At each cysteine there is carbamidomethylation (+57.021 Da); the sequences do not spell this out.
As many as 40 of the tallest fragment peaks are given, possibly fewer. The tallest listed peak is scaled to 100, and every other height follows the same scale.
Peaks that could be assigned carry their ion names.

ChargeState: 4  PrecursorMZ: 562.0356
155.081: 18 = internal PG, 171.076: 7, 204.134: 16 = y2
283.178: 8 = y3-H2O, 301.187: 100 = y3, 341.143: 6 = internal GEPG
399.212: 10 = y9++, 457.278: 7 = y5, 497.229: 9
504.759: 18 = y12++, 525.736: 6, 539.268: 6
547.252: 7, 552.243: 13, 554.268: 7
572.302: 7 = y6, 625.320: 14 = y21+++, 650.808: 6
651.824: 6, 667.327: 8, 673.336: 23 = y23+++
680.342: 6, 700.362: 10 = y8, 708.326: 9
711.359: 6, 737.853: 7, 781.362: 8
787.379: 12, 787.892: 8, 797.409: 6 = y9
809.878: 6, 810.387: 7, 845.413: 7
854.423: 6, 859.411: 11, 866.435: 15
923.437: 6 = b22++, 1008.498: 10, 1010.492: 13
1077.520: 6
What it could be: {"GGLGSPGPKGDKGEPGGPGADGVPGK": "90%"}
Error: -0.1 ppm | Protein: Collagen alpha-1(III) chain (COL3A1, P02461) | Taxon: Homo sapiens | Order taken from the database: G1-L3, G4-S5, P6-E14, P15-G17, G19-A20, G25-K26

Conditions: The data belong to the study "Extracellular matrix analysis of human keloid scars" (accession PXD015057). The sample analysed here came from Homo sapiens. Recorded for this sample: material: dermis (de-epithelialized skin); extract: 4 M guanidine hydrochloride (integral ECM fraction). The proteins had been digested by trypsin. Acquired on Q Exactive.